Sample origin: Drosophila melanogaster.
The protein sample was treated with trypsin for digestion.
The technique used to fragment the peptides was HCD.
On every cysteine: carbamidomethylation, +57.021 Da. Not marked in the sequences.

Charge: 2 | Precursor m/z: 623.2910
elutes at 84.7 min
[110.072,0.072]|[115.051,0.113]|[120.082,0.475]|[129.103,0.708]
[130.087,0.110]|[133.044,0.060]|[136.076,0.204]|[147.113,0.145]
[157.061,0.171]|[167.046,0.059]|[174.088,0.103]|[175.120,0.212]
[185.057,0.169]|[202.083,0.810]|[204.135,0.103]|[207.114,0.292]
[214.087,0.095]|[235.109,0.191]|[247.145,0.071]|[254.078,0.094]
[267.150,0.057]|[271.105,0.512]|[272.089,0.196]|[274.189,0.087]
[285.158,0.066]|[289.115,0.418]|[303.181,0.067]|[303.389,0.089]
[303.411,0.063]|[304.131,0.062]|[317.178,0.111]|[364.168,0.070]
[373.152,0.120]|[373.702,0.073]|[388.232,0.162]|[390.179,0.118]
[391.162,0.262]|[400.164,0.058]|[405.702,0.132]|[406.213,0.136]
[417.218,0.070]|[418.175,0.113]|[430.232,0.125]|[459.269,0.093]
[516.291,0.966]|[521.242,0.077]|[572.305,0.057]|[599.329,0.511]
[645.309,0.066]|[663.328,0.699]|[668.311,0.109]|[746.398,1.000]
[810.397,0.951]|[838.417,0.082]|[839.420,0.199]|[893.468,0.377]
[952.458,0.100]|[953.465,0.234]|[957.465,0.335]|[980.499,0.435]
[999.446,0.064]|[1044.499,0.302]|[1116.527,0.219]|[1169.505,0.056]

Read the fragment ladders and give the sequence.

With m/z 623.2910 and charge 2+, the precursor has a neutral mass of 1244.567 Da.

y series, C-terminal residue first, counted from water plus a proton (19.018):
y1 175.120: +156.102 = R
y2 274.189: +99.069 = V
y3 388.232: +114.043 = N
y4 459.269: +71.037 = A
y5 516.291: +57.022 = G
y6 663.328: +147.037 = M(+15.99)
y7 810.397: +147.069 = F
y8 957.465: +147.068 = F
y9 1044.499: +87.034 = S
From the final y ion to the full peptide (MH+): 201.08 = perhaps N + S (order unknown)

Stepping through the b ions from the N-terminus, beginning from a proton (1.007):
b2 202.083: +201.076 = perhaps N + S (order unknown)
b3 289.115: +87.032 = S

Partial sequence: [201.076 Da]SFFM[Oxidation]GANVR.

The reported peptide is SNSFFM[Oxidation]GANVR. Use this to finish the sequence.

SN weighs 201.075, for the gap of 201.076.
The peptide's calculated mass is 1244.561 Da.

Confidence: confident, 99%
Ion assignments: 746.398 is y7-CH4SO, 516.291 is y5, 810.397 is y7, 202.083 is b2, 663.328 is y6, 271.105 is b3-H2O, 599.329 is y6-CH4SO, 120.082 is imm. F, 980.499 is y9-CH4SO, 289.115 is b3, 893.468 is y8-CH4SO, 957.465 is y8, 1044.499 is y9, 207.114 is internal SF-CO, 175.120 is y1, 272.089 is b3-NH3, 235.109 is internal SF, 185.057 is b2-NH3, 388.232 is y3, 405.702 is y7(2+), 418.175 is b4-H2O, 174.088 is a2, 459.269 is y4, 274.189 is y2, 373.702 is y7-CH4SO(2+), 285.158 is internal ANV
Probably mixed in: KYNGIFDCVK, charge 2, m/z 622.31; its peaks: 147.113 is y1, 406.213 is b3, 521.242 is y4, 668.311 is y5, 838.417 is b7, 952.458 is y8